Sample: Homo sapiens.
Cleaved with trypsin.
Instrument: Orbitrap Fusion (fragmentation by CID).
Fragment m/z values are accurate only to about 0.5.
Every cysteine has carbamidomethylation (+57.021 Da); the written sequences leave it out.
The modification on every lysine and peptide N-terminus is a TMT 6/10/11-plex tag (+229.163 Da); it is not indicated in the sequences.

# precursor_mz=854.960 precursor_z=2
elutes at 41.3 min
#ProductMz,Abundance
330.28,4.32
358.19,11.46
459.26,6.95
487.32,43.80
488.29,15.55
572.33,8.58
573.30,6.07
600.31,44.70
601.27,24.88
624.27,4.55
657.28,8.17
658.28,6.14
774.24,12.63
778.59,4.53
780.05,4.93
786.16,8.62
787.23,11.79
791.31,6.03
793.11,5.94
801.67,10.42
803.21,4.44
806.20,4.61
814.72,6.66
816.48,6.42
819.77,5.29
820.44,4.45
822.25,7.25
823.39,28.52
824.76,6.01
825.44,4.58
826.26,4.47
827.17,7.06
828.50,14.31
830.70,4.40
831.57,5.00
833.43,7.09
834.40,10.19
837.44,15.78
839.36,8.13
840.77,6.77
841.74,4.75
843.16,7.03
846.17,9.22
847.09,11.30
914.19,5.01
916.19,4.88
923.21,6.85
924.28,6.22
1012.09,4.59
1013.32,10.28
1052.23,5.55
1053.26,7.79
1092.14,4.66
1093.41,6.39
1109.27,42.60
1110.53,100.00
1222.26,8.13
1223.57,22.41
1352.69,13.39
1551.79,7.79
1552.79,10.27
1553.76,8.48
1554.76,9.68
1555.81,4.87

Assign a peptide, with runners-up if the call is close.
QELPPEEQGPSIR
Probability: 0.98

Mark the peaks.
330.28 -> a1, 358.19 -> b1, 459.26 -> a2, 487.32 -> b2, 488.29 -> b2 13C, 572.33 -> a3, 600.31 -> b3, 657.28 -> y6, 786.16 -> y7, 846.17 -> precursor-H2O(2+), 1109.27 -> y10